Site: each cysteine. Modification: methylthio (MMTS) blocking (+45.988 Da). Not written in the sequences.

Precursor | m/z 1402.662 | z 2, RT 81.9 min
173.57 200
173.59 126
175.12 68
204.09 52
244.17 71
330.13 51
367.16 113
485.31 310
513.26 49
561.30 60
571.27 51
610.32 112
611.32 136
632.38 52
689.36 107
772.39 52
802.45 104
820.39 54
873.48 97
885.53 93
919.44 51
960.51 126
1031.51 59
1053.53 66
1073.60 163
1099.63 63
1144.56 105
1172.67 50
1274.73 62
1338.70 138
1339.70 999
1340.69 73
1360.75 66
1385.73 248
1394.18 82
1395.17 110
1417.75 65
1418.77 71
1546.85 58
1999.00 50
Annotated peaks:
m/z 175.12: y1
m/z 330.13: internal-AEE
m/z 561.30: y5
m/z 571.27: b5
m/z 689.36: y6
m/z 802.45: y7
m/z 873.48: y8
m/z 960.51: y9
m/z 1073.60: y10
m/z 1172.67: y11
m/z 1360.75: y13
m/z 1417.75: y14
Top candidate: QLAEEEPMDTDQGSTVLSAIQSEVAR
Assignment confidence: 90%
Next best: none in contention
Calculated mass: 2803.3182 Da; Bond coverage: 11 of 25; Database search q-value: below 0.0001; Protein match: Ubiquitin carboxyl-terminal hydrolase isozyme L5 (Uchl5, Q9WUP7); Location: 241-266; Order not fixed by the main ion series: Q1-E5, E6-Q12, S14-T15, S22-A25

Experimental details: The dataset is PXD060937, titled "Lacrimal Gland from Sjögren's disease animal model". Taxonomy: Mus musculus. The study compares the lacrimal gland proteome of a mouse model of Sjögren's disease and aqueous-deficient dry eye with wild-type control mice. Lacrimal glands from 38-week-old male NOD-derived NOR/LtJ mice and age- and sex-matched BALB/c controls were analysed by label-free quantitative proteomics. Recorded for this sample: material: lacrimal gland; strain: BALB/c; health: healthy control; time: 38 weeks of age; extract: urea lysate, S-Trap tryptic digest. Digest: trypsin. For these measurements the instrument was Orbitrap Fusion ETD and fragmentation was done by HCD.